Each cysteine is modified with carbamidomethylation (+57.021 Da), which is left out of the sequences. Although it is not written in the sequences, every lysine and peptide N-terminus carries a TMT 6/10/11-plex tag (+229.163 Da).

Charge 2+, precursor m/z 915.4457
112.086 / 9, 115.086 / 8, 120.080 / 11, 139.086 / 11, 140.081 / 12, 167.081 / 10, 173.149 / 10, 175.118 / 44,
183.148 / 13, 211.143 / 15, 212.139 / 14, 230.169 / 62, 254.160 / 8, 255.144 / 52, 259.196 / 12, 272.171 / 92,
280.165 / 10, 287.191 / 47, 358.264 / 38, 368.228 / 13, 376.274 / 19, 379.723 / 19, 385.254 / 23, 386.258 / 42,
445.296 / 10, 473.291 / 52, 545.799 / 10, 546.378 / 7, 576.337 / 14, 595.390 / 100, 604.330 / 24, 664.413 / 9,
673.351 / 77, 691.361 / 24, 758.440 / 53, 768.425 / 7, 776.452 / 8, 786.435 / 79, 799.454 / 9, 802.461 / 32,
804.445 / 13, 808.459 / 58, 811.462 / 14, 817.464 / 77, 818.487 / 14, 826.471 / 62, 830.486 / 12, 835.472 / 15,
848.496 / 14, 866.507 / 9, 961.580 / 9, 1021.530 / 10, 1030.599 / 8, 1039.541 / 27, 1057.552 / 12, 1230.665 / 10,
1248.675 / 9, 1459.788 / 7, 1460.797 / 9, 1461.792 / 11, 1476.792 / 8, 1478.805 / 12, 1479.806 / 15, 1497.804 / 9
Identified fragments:
y1 +R 175.12
y2 +P 272.17
y3 +L 385.25
y5 +PL 595.39
b1 +G 287.19
b2 +V 386.26
b3 +S 473.29
b4 +M 604.33
b5 +S 691.36
b6 +L 804.45
y2-H2O 254.16
y2-NH3 255.14
y3-NH3 368.23
y6-H3PO4 664.41
b5-H2O 673.35
b6-H2O 786.44
a1 259.20
a2 358.26
a3 445.30
a4 576.34
a6 776.45
int. LP-CO 183.15
int. LP 211.14
immonium R-NH3 112.09
whole tag 230.17
Top candidate: GVSMSLPS(+79.97)S(+79.97)PLLPR
Assignment confidence: 0.75
Close rivals: GVSMS(+79.97)LPSS(+79.97)PLLPR [0.20]
The fragments leave the site open.
Protein match: Protein TANC1 (TANC1, Q9C0D5)
Protein positions: 59-72
Organism: Homo sapiens
Neutral mass: 1828.877 Da

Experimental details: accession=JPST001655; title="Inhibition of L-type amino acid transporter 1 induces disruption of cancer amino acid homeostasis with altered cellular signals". Sample species: Homo sapiens. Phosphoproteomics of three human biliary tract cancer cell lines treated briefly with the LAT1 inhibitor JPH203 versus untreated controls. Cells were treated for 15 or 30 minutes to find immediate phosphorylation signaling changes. Sample conditions: material: biliary tract cancer cells; strain: KKU-100; time: 15 min; extract: Fe(III)-IMAC phosphopeptide enrichment. Digestion: trypsin. The instrument used was Q Exactive.